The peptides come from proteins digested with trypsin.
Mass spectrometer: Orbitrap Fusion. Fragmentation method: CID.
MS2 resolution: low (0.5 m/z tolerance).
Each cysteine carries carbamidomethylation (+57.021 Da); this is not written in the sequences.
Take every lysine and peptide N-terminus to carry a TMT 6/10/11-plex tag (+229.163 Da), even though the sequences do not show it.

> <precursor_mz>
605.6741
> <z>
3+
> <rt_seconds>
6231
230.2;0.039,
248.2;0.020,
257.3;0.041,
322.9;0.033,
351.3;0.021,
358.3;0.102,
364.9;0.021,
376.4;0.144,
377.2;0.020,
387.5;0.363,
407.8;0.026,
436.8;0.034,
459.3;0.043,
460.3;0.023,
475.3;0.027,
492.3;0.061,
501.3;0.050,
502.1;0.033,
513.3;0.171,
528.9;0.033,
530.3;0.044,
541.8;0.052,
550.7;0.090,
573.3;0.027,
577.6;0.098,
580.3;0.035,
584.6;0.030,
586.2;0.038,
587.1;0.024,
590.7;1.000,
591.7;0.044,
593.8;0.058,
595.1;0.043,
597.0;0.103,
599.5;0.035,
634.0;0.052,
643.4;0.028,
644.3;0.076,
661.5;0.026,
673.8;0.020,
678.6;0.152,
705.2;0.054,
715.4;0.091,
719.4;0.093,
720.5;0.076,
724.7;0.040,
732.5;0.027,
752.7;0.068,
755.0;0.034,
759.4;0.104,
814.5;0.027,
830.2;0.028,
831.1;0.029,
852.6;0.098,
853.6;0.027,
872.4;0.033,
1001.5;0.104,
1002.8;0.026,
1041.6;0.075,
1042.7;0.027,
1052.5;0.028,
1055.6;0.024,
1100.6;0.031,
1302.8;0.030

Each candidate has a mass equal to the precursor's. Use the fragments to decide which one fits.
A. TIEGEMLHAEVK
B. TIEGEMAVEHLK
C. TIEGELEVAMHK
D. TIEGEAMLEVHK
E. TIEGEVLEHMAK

C - TIEGELEVAMHK.

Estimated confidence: very high, 98%
Labelled peaks:
m/z 257.3: y2(2+)
m/z 358.3: y1-H2O or y4(2+)
m/z 376.4: y1
m/z 377.2: y1 isotope
m/z 407.8: y5(2+)
m/z 436.8: b6(2+)
m/z 501.3: b7(2+)
m/z 513.3: y2
m/z 528.9: y7(2+)
m/z 541.8: b8-H2O(2+)
m/z 550.7: b8(2+)
m/z 573.3: b3
m/z 644.3: y3
m/z 715.4: y4
m/z 759.4: b5
m/z 814.5: y5
m/z 872.4: b6
m/z 1001.5: b7
m/z 1100.6: b8
m/z 1302.8: b10